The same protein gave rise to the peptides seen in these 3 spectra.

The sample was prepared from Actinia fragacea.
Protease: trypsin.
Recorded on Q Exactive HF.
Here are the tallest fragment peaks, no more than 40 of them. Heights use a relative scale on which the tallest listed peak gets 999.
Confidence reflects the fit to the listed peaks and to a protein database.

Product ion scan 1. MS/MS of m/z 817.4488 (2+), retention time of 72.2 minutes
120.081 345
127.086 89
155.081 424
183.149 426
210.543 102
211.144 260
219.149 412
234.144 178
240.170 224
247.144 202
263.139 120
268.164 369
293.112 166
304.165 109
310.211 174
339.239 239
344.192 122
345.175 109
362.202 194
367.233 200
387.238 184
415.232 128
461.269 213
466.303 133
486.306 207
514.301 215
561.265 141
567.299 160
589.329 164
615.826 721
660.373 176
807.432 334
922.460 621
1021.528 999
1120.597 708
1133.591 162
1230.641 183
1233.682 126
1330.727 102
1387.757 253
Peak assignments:
immonium F 120.081
int GP-28 127.086
int GP 155.081
int PI-28 183.149
int PI 211.144
a2 219.149
y2 234.144
b2 247.144
int GPI 268.164
b3 304.165
int PIV 310.211
y3-18 344.192
y3-17 345.175
y3 362.202
int GPIV 367.233
int FGPI 415.232
y4 461.269
a5 486.306
b5 514.301
y5 589.329
y7 807.432
y8 922.460
y9 1021.528
y10 1120.597
y11 1233.682
y12 1330.727
y13 1387.757
Interpretation: VFGPIVVDFAQVQSK (prob. 99%)

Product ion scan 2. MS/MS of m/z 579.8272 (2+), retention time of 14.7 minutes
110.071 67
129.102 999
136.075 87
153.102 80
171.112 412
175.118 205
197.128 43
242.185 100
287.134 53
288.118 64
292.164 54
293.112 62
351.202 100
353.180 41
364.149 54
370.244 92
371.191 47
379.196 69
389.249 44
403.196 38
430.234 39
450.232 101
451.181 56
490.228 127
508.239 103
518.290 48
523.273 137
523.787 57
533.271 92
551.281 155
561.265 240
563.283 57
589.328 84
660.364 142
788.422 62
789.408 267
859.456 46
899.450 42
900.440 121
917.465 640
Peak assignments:
y1 175.118
b2 242.185
b3 370.244
y3 389.249
y8-18(2+) 450.232
y4 518.290
y5 589.328
y6 660.364
y7 789.408
y8-18 899.450
y8-17 900.440
y8 917.465
Interpretation: LKQEAAEITR (prob. 99%)

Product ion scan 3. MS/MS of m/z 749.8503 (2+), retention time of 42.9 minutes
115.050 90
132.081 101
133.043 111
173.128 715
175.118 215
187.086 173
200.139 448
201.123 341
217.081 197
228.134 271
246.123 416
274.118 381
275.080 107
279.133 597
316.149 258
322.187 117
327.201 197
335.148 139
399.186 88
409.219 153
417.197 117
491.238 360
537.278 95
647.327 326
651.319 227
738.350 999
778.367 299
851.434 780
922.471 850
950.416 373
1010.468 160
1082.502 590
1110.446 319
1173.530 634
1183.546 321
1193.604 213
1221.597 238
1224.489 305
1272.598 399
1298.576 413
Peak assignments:
immonium C(cam) 133.043
a2 173.128
y1 175.118
b2 201.123
int DT 217.081
b3 316.149
y2 322.187
b4-18 399.186
y3 409.219
b4 417.197
y4 537.278
y5 651.319
y6 738.350
y7 851.434
y8 922.471
y9 1082.502
y10 1183.546
y11 1298.576
Interpretation: SLDTC[+57.0215]ALSNQSFR (prob. 99%)
Probably mixed in: SWNC[+57.0215]GDMGVGVC[+57.0215]R (2+), giving b2 274.118, y2 335.148, y4 491.238, y6 647.327, y7 778.367, y9 950.416, y10 1110.446, y11 1224.489

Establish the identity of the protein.
Dynein heavy chain, cytoplasmic (LOC116299720, A0A6P8I8B9, Actinia tenebrosa).